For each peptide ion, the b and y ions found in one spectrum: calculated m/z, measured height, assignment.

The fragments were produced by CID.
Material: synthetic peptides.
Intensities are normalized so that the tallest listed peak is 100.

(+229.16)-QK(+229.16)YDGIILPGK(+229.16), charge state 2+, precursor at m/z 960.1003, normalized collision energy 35
358.229 2 b1
376.276 52 y1
433.297 5 y2
525.803 2 b5++
530.350 100 y3
582.345 9 b6++
638.887 14 b7++
643.434 28 y4
695.429 7 b8++
715.487 9 b2
743.955 3 b9++
756.518 12 y5
772.466 4 b10++
781.490 8 y10++
869.602 3 y6
878.550 11 b3
926.624 68 y7
993.577 100 b4
1041.651 7 y8
1050.598 8 b5
1163.682 24 b6
1204.714 7 y9
1276.767 43 b7
1389.851 82 b8
1543.925 3 b10
1561.972 3 y10

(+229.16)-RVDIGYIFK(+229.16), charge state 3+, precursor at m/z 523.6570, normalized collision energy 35
193.639 5 b1++
243.174 2 b2++
262.176 4 y2++
300.687 100 b3++
318.718 1 y3++
357.229 6 b4++
376.276 54 y1
386.271 21 b1
467.271 81 b6++
485.340 1 b2
597.348 12 b8++
600.367 4 b3
636.428 28 y3
713.451 2 b4
770.472 4 b5
799.492 6 y4
856.513 8 y5
933.536 16 b6
969.597 28 y6
1046.620 4 b7

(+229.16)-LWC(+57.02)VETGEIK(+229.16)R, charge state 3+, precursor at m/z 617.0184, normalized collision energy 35
175.119 2 y1
323.234 11 y3++
343.254 23 b1
387.755 6 y4++
416.266 2 y5++
466.790 100 y6++
529.334 9 b2
531.311 4 y7++
580.845 9 y8++
645.461 13 y3
689.364 13 b3
753.900 85 y10++
774.503 6 y4
788.433 9 b4
831.525 4 y5
837.968 28 b10++
917.475 34 b5
932.573 4 y6
1018.523 2 b6
1061.615 2 y7
1075.544 4 b7
1204.587 4 b8

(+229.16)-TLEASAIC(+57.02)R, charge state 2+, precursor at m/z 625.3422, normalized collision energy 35
175.119 2 y1
303.655 12 y5++
331.218 41 b1
335.150 8 y2
444.302 30 b2
448.234 7 y3
519.271 12 y4
573.345 92 b3
606.303 21 y5
644.382 25 b4
677.340 100 y6
731.414 32 b5
802.451 84 b6
806.383 49 y7
915.535 82 b7
919.467 65 y8
1075.566 33 b8

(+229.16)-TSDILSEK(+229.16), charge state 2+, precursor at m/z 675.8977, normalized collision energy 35
331.218 1 b1
376.276 29 y1
418.250 4 b2
505.318 10 y2
533.277 100 b3
592.350 32 y3
646.361 27 b4
705.434 28 y4
759.445 22 b5
818.518 79 y5
846.477 8 b6
933.545 11 y6
975.520 17 b7

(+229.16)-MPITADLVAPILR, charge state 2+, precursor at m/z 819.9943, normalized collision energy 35
334.726 1 y6++
361.211 39 b1
458.263 2 b2
498.340 10 y4
569.377 10 y5
571.348 9 b3
668.445 8 y6
672.395 6 b4
743.432 5 b5
781.529 52 y7
858.459 40 b6
896.556 8 y8
967.594 9 y9
971.543 8 b7
1068.641 14 y10
1070.612 12 b8
1141.649 17 b9
1181.725 3 y11
1278.778 100 y12
1351.786 2 b11
1464.870 4 b12

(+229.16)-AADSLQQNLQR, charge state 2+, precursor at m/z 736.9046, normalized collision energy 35
301.207 12 b1
303.178 2 y2
372.244 10 b2
416.262 3 y3
487.271 94 b3
530.305 6 y4
574.303 12 b4
586.805 2 y10++
658.363 7 y5
687.387 15 b5
786.422 9 y6
815.446 20 b6
899.506 7 y7
943.505 10 b7
986.538 100 y8
1057.548 10 b8
1101.565 11 y9
1170.632 8 b9
1172.602 18 y10
1298.690 11 b10

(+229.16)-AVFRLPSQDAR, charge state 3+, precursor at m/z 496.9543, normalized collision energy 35
175.119 1 y1
246.156 23 y2
352.226 2 b4++
400.276 1 b2
622.353 100 b9++
657.872 2 b10++
673.326 1 y6